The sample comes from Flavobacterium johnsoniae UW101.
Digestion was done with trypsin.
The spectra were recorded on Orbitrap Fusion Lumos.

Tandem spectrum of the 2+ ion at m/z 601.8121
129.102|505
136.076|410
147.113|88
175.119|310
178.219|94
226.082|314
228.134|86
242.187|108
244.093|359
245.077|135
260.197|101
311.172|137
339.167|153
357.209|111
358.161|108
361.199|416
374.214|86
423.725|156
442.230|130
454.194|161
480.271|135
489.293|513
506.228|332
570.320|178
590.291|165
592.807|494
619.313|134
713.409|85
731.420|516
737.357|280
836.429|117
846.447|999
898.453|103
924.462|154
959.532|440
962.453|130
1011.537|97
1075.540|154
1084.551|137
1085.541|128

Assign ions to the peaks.
175.119 y1
226.082 b2-18
228.134 NL internal
244.093 b2
245.077 DE internal
339.167 b3-18
357.209 y5-18(2+)
358.161 LDE internal
361.199 y2
423.725 y6(2+)
454.194 b4-18
480.271 y7(2+)
489.293 y3
592.807 prec-18(2+)
713.409 y5-18
731.420 y5
846.447 y6
959.532 y7

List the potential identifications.
- ENLDEIKWR [99%]
Likely also present: KLDLDIPM(ox)DK (2+), giving y1 147.113, b2 242.187, y4 506.228, y5 619.313, y8 962.453, y9 1075.540